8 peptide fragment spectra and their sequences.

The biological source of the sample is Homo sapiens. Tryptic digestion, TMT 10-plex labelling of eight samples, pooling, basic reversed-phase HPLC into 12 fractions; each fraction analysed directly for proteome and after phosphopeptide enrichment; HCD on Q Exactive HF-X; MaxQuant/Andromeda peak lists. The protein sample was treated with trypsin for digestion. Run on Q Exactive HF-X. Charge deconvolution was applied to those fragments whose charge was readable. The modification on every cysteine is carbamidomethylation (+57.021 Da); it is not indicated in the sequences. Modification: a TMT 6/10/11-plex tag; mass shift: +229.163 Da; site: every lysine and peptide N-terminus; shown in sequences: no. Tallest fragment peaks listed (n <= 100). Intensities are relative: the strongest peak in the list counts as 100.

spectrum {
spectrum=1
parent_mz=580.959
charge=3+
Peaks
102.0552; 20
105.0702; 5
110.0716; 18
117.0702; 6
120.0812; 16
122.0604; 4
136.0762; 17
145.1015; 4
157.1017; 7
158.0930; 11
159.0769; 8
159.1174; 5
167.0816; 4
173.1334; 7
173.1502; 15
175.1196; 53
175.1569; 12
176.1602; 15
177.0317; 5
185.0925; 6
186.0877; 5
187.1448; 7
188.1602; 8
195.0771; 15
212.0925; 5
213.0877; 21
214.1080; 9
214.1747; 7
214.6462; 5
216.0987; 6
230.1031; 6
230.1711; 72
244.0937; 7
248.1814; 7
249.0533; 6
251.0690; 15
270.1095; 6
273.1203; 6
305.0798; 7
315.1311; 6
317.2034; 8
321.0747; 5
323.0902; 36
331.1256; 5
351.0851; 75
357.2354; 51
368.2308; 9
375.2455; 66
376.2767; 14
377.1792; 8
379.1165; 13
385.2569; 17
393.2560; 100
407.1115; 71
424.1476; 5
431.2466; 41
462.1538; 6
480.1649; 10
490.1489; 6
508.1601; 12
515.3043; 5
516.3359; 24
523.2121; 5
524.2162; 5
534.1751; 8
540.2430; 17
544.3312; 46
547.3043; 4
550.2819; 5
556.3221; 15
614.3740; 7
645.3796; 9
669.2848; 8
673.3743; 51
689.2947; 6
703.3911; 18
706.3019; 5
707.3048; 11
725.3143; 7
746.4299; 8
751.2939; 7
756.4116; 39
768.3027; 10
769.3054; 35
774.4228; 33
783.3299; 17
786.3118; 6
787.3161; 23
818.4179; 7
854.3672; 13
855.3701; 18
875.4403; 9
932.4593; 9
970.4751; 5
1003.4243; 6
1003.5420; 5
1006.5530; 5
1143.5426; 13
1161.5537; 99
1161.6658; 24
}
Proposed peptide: SGGIETIANEYSDR
Certainty: secure
Also possible: -
Modifications: only the fixed ones
Residues whose order the peaks leave open: S12-D13
Fragment matches:
y_1 175.12
y_3 377.18
y_4 540.24
y_5 669.28
y_6 783.33
y_7 854.37
b_1 317.20
b_3 431.25
b_4 544.33
b_5 673.37
b_6 774.42
y_1-NH3 158.09
y_2-NH3 273.12
y_4-NH3 523.21
b_6-H2O 756.41
a_4 516.34
a_5 645.38
a_6 746.43
int ANE 315.13
immonium E 102.06
immonium Y 136.08
whole tag 230.17

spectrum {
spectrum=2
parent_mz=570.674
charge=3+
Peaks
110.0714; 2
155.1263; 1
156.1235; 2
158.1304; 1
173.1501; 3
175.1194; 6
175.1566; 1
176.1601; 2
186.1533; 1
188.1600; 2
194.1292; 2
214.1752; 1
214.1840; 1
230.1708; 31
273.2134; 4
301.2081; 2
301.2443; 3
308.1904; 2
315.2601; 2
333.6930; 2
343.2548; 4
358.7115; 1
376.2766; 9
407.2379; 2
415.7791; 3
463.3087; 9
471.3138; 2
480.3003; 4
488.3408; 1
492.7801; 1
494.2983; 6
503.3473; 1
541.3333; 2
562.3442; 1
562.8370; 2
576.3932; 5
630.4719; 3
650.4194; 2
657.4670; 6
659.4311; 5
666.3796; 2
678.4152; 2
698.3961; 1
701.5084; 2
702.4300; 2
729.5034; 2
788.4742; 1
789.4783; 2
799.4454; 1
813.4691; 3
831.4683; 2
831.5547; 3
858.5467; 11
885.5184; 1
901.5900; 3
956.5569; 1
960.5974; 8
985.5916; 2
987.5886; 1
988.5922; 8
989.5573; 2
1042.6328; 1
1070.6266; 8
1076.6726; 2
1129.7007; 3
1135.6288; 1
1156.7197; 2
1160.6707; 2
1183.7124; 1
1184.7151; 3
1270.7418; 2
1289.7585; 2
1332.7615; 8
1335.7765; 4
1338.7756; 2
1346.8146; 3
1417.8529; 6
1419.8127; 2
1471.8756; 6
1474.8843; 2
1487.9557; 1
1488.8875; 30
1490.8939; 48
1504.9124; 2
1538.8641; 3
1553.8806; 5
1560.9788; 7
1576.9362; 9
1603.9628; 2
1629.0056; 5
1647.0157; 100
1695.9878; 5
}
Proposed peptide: AKAEEM[Oxidation]LSK
Certainty: probable
Also possible: -
Modifications: oxidation on M6
Residues whose order the peaks leave open: K2-A3
Fragment matches:
y_1 376.28
y_2 463.31
y_3 576.39
b_1 301.21
b_3 729.50
b_4 858.55
b_5 987.59
b_5^2+ 494.30
y_4-CH4SO 659.43
y_5-CH4SO 788.47
b_6-CH4SO 1070.63
b_7-CH4SO 1183.71
b_8-CH4SO 1270.74
a_1 273.21
a_2 630.47
a_3 701.51
whole tag 230.17

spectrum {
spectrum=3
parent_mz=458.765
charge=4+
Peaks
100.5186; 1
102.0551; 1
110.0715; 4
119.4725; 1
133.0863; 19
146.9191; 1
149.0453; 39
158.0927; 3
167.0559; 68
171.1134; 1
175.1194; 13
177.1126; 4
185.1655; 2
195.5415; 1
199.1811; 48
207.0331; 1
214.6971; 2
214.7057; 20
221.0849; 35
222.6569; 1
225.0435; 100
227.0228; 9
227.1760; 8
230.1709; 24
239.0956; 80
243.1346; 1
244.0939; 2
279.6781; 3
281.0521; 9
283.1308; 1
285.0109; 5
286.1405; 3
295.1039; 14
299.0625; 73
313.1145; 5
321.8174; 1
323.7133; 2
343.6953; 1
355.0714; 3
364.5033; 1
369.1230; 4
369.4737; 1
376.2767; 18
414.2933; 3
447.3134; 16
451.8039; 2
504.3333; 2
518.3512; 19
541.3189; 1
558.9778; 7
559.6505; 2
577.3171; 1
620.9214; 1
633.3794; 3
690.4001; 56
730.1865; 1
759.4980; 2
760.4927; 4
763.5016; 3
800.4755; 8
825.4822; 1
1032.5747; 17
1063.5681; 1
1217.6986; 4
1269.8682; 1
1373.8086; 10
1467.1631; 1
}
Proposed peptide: SENKDIENLRR
Certainty: probable
Also possible: -
Modifications: only the fixed ones
Residues whose order the peaks leave open: S1-D5, I6-E7, L9-R10
Fragment matches:
y_1 175.12
y_3^2+ 222.66
y_4^2+ 279.68
y_6 800.48
b_5 1032.57
y_1-NH3 158.09
y_4-NH3 541.32
immonium E 102.06
whole tag 230.17

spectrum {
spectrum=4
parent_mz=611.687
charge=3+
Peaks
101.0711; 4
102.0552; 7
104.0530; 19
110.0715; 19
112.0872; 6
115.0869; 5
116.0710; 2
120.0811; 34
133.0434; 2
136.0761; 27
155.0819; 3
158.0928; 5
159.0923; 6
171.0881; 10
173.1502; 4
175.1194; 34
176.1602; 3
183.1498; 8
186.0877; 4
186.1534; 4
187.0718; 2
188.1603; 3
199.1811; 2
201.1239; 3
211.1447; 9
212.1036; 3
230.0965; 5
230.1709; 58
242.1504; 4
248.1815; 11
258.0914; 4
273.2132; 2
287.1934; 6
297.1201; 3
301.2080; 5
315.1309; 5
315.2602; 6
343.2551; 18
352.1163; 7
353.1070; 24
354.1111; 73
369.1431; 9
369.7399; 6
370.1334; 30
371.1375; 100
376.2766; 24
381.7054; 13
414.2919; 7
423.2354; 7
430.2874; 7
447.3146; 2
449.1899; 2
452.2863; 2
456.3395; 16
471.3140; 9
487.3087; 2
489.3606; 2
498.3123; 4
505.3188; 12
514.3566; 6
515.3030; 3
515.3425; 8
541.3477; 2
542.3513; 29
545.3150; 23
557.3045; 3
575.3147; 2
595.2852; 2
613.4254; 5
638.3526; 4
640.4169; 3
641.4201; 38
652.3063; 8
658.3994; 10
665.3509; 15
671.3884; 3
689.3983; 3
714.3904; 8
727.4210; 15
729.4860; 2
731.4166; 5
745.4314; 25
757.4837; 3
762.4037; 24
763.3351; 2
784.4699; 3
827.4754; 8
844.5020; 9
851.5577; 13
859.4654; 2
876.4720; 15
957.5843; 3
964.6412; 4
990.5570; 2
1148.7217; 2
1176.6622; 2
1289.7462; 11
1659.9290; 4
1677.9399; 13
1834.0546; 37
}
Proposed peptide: TVDISMILSEAIRR
Certainty: secure
Also possible: -
Modifications: only the fixed ones
Residues whose order the peaks leave open: T1-V2, S9-E10, A11-R13
Fragment matches:
y_1 175.12
y_4 515.34
y_6 731.42
y_7 844.50
y_8 957.58
b_2 430.29
b_3 545.32
b_4 658.40
b_5 745.43
b_6 876.47
y_1-NH3 158.09
y_4-NH3 498.31
y_6-NH3 714.39
y_7-NH3 827.48
b_5-H2O 727.42
immonium E 102.06
immonium M 104.05
immonium R-NH3 112.09
whole tag 230.17

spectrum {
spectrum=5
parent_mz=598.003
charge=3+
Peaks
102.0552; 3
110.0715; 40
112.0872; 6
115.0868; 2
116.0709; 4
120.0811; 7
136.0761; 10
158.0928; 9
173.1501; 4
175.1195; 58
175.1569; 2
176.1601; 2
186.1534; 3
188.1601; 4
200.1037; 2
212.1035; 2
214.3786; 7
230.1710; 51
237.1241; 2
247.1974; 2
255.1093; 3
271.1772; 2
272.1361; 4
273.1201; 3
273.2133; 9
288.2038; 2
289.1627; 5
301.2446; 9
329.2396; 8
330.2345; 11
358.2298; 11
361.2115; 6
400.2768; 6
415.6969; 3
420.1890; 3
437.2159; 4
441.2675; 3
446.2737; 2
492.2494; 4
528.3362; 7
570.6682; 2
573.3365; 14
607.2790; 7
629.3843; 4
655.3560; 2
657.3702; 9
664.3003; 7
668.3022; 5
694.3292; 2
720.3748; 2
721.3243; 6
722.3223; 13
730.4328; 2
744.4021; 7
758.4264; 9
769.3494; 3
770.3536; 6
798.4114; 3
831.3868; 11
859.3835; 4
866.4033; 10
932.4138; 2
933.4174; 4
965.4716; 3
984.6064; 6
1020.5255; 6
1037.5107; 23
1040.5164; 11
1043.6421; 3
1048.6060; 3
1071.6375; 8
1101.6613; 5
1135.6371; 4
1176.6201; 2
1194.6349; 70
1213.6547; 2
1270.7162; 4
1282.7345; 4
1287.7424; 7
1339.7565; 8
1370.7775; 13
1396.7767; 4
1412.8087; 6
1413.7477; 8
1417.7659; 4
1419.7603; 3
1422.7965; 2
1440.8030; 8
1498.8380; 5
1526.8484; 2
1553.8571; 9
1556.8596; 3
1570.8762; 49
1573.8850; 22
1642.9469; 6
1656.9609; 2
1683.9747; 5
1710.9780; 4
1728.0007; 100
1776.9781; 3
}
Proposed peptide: QM[Oxidation]WKSPNGTIR
Certainty: secure
Also possible: -
Modifications: oxidation on M2
Residues whose order the peaks leave open: P6-N7, G8-T9
Fragment matches:
y_1 175.12
y_2 288.20
y_4 446.27
y_6 657.37
y_7 744.40
y_8 1101.66
y_9 1287.74
b_1 358.23
b_4 1048.61
b_5 1135.64
y_1-NH3 158.09
y_2-NH3 271.18
y_9-NH3 1270.72
y_10-CH4SO 1370.78
b_2-CH4SO 441.27
b_4-CH4SO 984.61
b_5-CH4SO 1071.64
b_7-CH4SO 1282.73
b_8-CH4SO 1339.76
b_9-CH4SO 1440.80
a_1 330.23
immonium R-NH3 112.09
whole tag 230.17

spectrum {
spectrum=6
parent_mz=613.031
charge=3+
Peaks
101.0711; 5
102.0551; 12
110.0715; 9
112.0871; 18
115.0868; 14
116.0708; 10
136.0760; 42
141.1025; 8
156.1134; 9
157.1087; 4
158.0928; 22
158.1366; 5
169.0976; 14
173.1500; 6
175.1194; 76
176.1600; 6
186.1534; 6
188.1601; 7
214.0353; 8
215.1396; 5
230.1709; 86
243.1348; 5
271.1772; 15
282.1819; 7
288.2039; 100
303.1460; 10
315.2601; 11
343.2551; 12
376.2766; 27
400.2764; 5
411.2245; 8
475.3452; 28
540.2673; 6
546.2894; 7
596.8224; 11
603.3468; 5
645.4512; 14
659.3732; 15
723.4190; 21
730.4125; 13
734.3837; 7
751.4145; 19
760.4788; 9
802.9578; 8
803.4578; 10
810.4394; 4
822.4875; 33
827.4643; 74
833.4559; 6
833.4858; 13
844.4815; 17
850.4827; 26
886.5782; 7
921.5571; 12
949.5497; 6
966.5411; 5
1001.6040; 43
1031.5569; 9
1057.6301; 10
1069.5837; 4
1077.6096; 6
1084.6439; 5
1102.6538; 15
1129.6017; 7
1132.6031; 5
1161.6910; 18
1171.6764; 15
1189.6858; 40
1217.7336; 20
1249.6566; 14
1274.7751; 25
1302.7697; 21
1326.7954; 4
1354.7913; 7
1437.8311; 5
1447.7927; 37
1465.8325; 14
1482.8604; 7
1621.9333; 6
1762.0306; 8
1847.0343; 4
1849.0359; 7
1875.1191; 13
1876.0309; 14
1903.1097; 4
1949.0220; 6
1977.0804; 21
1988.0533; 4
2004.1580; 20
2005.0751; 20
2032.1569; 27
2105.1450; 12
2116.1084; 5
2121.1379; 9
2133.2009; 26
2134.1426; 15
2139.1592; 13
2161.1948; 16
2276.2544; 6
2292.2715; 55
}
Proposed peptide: RFSMVVQDGIVK
Certainty: probable
Also possible: -
Modifications: only the fixed ones
Residues whose order the peaks leave open: R1-M4
Fragment matches:
y_1 376.28
y_2 475.35
y_4 645.45
y_5 760.48
b_4 751.41
b_5 850.48
b_6 949.55
b_7 1077.61
b_8^2+ 596.82
b_9 1249.66
b_3-NH3 603.35
b_4-NH3 734.38
b_5-NH3 833.46
a_4 723.42
a_5 822.49
a_6 921.56
immonium Q 101.07
immonium R-NH3 112.09
whole tag 230.17

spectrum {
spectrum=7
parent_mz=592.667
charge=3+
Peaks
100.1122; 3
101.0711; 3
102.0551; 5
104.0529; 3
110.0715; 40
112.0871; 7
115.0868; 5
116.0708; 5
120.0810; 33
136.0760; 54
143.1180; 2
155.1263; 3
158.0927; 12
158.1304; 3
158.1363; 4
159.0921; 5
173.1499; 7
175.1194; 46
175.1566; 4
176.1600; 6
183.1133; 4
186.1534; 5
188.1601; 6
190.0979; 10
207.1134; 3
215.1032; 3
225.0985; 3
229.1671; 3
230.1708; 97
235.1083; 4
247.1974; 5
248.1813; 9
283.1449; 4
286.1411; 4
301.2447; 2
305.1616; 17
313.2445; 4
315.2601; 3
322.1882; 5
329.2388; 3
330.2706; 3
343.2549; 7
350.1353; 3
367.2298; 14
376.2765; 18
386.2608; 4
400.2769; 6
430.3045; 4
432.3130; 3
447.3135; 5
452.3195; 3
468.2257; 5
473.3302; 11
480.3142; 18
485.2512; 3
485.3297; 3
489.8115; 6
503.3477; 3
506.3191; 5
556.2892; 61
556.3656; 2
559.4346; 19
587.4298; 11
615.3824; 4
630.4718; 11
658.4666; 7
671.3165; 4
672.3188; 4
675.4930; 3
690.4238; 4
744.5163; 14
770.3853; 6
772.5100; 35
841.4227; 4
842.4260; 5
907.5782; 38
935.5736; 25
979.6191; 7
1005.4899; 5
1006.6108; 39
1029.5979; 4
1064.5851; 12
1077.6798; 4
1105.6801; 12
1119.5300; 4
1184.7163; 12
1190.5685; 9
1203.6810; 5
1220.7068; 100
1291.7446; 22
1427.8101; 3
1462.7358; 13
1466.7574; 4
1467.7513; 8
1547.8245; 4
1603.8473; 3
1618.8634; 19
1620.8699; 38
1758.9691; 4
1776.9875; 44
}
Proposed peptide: KANYAVDAYFR
Certainty: secure
Also possible: -
Modifications: only the fixed ones
Residues whose order the peaks leave open: none
Fragment matches:
y_1 175.12
y_2 322.19
y_3 485.25
y_4 556.29
y_5 671.32
y_6 770.39
y_7 841.42
b_1 587.43
b_2 658.47
b_3 772.51
b_4 935.57
b_5 1006.61
b_6 1105.68
b_7 1220.71
b_8 1291.74
y_1-NH3 158.09
y_2-NH3 305.16
y_3-NH3 468.23
b_7-NH3 1203.68
a_1 559.43
a_2 630.47
a_3 744.52
a_4 907.58
a_6 1077.68
int YA-CO 207.11
int VD 215.10
int YA 235.11
int AVD 286.14
int DAY 350.14
immonium R-NH3 112.09
immonium F 120.08
immonium Y 136.08
whole tag 230.17

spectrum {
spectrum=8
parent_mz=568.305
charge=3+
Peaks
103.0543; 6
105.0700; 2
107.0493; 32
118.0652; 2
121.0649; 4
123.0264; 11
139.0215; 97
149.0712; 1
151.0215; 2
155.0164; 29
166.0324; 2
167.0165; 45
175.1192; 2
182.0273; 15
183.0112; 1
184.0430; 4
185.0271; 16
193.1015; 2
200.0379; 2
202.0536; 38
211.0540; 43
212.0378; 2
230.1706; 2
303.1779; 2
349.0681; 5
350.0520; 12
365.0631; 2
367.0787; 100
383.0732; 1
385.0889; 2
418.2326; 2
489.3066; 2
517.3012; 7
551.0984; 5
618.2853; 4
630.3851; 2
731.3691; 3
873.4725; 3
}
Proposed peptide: MGVIQDVLGEEQR
Certainty: probable
Also possible: -
Modifications: only the fixed ones
Residues whose order the peaks leave open: M1-G2, Q5-D6, G9-E11
Fragment matches:
y_1 175.12
y_2 303.18
y_5 618.29
y_6 731.37
b_2 418.23
b_3 517.30
b_4 630.39
b_6 873.47
a_3 489.31
whole tag 230.17